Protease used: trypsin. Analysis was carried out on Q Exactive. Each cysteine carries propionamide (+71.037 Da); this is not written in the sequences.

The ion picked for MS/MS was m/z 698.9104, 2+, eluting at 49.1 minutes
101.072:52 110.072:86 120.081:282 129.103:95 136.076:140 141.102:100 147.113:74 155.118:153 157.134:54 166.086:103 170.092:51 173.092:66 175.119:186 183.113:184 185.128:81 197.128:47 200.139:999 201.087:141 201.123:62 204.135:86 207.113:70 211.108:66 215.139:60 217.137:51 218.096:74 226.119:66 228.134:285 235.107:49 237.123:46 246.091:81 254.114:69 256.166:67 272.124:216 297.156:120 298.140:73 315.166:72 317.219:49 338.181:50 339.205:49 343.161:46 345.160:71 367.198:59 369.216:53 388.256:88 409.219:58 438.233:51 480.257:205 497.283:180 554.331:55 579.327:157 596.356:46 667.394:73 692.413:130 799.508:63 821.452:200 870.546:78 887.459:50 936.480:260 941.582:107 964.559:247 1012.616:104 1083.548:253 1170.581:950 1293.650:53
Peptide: EAALAAAAQLVALGK (almost certain)
Precursor error: -1.7 ppm
Share of listed intensity explained: 17%
Cleavages seen: 10 of 14
Precursor neutral mass: 1395.806 Da
Stretches of unproven order: E1-A2, A8-V11
Assigned peaks:
101.072 52 imm. Q
110.072 86 unassigned
120.081 282 unassigned
129.103 95 y1-H2O
136.076 140 unassigned
141.102 100 unassigned
147.113 74 y1
155.118 153 unassigned
157.134 54 unassigned
166.086 103 unassigned
170.092 51 unassigned
173.092 66 a2
175.119 186 unassigned
183.113 184 unassigned
185.128 81 unassigned
197.128 47 unassigned
200.139 999 unassigned
201.087 141 b2
201.123 62 unassigned
204.135 86 y2
207.113 70 unassigned
211.108 66 unassigned
215.139 60 unassigned
217.137 51 unassigned
218.096 74 unassigned
226.119 66 unassigned
228.134 285 unassigned
235.107 49 unassigned
237.123 46 unassigned
246.091 81 unassigned
254.114 69 b3-H2O
256.166 67 unassigned
272.124 216 b3
297.156 120 unassigned
298.140 73 unassigned
315.166 72 unassigned
317.219 49 y3
338.181 50 unassigned
339.205 49 unassigned
343.161 46 unassigned
345.160 71 unassigned
367.198 59 b4-H2O
369.216 53 unassigned
388.256 88 y4
409.219 58 unassigned
438.233 51 b5-H2O
480.257 205 unassigned
497.283 180 unassigned
554.331 55 unassigned
579.327 157 unassigned
596.356 46 unassigned
667.394 73 unassigned
692.413 130 unassigned
799.508 63 y8
821.452 200 unassigned
870.546 78 y9
887.459 50 unassigned
936.480 260 unassigned
941.582 107 y10
964.559 247 unassigned
1012.616 104 y11
1083.548 253 unassigned
1170.581 950 unassigned
1293.650 53 unassigned
Likely interfering peptide: NISFDELVAAYR (2+), giving y1 175.119, b2 228.134, b3 315.166, y2 338.181, y3 409.219, y4 480.257, y5 579.327, y6 692.413, y7 821.452, y8 936.480, y9 1083.548, y10 1170.581